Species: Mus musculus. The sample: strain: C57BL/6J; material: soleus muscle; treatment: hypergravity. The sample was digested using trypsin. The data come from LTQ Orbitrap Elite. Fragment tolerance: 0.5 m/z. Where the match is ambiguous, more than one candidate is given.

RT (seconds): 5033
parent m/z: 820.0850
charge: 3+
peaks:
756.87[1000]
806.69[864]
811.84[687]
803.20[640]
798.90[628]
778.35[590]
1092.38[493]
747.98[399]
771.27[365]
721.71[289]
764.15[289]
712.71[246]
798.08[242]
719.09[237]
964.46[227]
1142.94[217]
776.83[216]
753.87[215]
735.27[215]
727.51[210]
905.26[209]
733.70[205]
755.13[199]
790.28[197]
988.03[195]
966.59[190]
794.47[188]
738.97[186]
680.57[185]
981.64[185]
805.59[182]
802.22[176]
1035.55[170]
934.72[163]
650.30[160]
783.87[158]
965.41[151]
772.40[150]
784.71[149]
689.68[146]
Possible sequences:
1) AGPEKTN(+0.98)GSSPLLVAAWGAC(+57.02)TLTR [fair, 65%]
Peaks accounted for: y5 at 650.30, y7 +GA at 778.35, y8 +W at 964.46, b15++ at 712.71, b16++ +A at 747.98, b19++ +WGA at 905.26, b22++ +C(+57.02)TL at 1092.38, b23++ +T at 1142.94, y9 or b21++ at 1035.55, y8 isotope at 965.41